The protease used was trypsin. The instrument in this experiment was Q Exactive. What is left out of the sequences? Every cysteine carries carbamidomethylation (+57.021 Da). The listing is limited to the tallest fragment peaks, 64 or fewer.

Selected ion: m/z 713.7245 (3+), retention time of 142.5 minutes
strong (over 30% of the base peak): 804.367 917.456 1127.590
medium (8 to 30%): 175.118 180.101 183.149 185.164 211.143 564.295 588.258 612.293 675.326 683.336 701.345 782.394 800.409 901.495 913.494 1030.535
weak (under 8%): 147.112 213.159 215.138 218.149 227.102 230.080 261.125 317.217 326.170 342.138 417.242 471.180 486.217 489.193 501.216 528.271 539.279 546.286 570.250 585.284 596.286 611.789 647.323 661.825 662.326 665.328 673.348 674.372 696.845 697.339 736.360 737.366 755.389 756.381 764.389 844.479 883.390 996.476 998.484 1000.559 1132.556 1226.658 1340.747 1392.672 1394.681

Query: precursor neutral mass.
2138.152 Da, from (m/z − 1.00728) × 3.

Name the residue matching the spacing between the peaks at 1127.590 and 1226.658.
For a gap of 99.068, the match is valine (V), with residue mass 99.068.

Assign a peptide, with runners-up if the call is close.
* LVSGSGAEVLVPILEEEIER: near certain, 99%

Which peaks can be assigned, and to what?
{"175.118": "y1", "417.242": "y3", "546.286": "y4", "675.326": "y5", "804.367": "y6", "917.456": "y7", "1030.535": "y8", "1127.590": "y9", "564.295": "y9²⁺", "1226.658": "y10", "213.159": "b2", "701.345": "b8", "800.409": "b9", "913.494": "b10", "528.271": "y4-H2O", "683.336": "b8-H2O", "782.394": "b9-H2O", "185.164": "a2", "673.348": "a8", "183.149": "int PI-CO", "211.143": "int PI", "501.216": "int LEEE"}
Probable co-eluting peptide: IM(ox)AGELDHLPEVAFYM(ox)VGGIEEVVAK (4+, m/z 713.11): y1 147.112, y2 218.149, b2 261.125, y3 317.217, y6 674.372, b8 883.390, y9 901.495, b9 996.476, y10 1000.559, b13 1392.672